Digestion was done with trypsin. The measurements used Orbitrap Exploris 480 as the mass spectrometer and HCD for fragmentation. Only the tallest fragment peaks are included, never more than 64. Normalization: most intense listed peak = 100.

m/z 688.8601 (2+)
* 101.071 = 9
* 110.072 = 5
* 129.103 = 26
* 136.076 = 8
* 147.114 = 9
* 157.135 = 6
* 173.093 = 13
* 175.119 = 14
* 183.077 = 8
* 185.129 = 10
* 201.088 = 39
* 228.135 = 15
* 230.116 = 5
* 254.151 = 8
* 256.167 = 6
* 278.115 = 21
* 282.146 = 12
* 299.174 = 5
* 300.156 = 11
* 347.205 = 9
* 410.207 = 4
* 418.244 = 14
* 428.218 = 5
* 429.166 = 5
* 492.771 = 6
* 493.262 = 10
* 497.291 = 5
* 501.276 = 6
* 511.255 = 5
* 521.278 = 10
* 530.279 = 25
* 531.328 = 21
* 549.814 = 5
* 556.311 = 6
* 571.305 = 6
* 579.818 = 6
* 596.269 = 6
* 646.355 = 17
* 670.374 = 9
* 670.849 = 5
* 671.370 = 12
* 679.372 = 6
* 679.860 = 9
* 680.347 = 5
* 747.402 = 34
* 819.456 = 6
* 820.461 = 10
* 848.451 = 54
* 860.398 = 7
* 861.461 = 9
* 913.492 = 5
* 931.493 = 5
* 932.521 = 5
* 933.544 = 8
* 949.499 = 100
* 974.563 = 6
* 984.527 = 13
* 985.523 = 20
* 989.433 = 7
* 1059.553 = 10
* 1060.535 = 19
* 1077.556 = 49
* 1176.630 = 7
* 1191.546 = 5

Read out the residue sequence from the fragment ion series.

The precursor m/z of 688.8601 at charge 2+ translates to a neutral mass of 1375.706 Da.

Reading the y ions from the C-terminus, with water plus a proton (19.018) as the start:
y1 175.119: +156.101 = R
y3 347.205: +172.086 = a gap, perhaps A + T
y4 418.244: +71.039 = A
y5 531.328: +113.084 = L/I
y6 646.355: +115.027 = D
y7 747.402: +101.047 = T
y8 848.451: +101.049 = T
y9 949.499: +101.048 = T
y10 1077.556: +128.057 = Q
y11 1176.630: +99.074 = V
From the last y ion to the intact peptide (MH+): 200.08 = a gap, perhaps A + E

b ladder as read from the N-terminus, with a proton (1.007) as the base:
b2 201.088: +200.081 = a gap, perhaps A + E, or C + P
b3 300.156: +99.068 = V
b4 428.218: +128.062 = Q

These singly charged ions give only part of the sequence: {200.081}VQTTTDLA{172.086}R. Leu and Ile weigh the same, so both are written L.

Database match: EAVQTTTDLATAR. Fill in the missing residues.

200.081 Da is EA, whose residues add up to 200.080.
172.086 Da is TA, whose residues add up to 172.085.
Its calculated mass is 1375.694 Da, and the precursor gives 1375.706.

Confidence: confident
Fragment assignments:
y9 949.499
y8 848.451
y10 1077.556
b2 201.088
y7 747.402
y10-H2O^2 530.279
y5 531.328
y10-NH3 1060.535
y6 646.355
int. VQ 228.135
y1 175.119
y4 418.244
a2 173.093
b3-H2O 282.146
b3 300.156
y10-H2O 1059.553
int. LA 185.129
y3 347.205
imm. Q 101.071
b2-H2O 183.077
y11 1176.630
int. LA-CO 157.135
y11-H2O^2 579.818
y9-H2O 931.493
precursor-NH3^2 680.347
int. QT 230.116
b4 428.218
int. AVQ 299.174
b5-H2O 511.255
b4-H2O 410.207